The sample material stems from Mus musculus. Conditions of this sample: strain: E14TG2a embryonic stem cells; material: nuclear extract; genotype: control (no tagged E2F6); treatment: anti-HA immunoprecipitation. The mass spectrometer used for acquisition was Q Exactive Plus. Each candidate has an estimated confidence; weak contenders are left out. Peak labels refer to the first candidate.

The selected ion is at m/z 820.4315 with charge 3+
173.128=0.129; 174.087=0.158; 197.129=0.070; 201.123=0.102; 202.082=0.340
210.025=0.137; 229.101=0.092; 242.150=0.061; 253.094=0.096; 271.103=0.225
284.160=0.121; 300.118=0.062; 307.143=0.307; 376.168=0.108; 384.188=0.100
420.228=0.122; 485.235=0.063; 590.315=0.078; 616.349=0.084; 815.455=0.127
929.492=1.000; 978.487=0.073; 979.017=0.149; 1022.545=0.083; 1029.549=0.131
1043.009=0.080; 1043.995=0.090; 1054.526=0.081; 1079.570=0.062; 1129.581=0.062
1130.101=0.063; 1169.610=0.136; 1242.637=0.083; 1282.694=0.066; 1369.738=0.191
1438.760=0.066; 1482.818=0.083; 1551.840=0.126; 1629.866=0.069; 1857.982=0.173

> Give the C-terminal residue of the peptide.
Lysine, written K.

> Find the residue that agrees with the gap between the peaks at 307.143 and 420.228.
The step is 113.085; leucine or isoleucine (L/I) has residue mass 113.084 and matches it.

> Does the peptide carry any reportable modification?
Yes, this peptide carries carbamidomethylation on C20.

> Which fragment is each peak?
307.143: y_2 +C(cam)K, 420.228: y_3 +I, 616.349: y_5 +PV, 1022.545: y_8 +SRY, 1169.610: y_9 +F, 1282.694: y_10 +L, 1369.738: y_11 +S, 1482.818: y_12 +L, 1629.866: y_13 +F, 815.455: y_13^2, 1857.982: y_15 +PM, 929.492: y_15^2, 979.017: y_16^2 +V, 1029.549: y_17^2 +T, 202.082: b_2 +NS, 271.103: b_3-H2O, 384.188: b_4-H2O, 485.235: b_5-H2O, 174.087: a_2, 173.128: internal SL-CO, 197.129: internal VP, 201.123: internal SL, 229.101: internal PM, 376.168: internal PMF

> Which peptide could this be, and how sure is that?
NSSLTVPMFLSLFSRYPVIC(cam)K
Conf.: 0.99

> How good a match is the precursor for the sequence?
-1.1 ppm, based on a calculated m/z of 820.4324.

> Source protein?
Myb-binding protein 1A (Mybbp1a, Q7TPV4), residues 985 to 1005.

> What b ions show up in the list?
b2.